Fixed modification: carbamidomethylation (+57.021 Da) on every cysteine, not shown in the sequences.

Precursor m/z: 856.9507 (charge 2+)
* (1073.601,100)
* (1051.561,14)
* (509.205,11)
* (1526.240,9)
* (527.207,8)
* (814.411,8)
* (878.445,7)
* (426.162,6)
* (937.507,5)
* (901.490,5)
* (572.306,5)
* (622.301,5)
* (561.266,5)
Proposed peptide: YFDTIPVASSICVLK
ID confidence: 0.60
Other candidates: -
Assignments:
- y10, 1073.601
- b3, 426.162
- b4, 527.207
- b4-H2O, 509.205

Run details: The sample under study is from Arabidopsis thaliana. Conditions of this sample: material: rosette leaf, StrepTactin affinity eluate. Proteins were digested with trypsin. Data acquired on Q Exactive.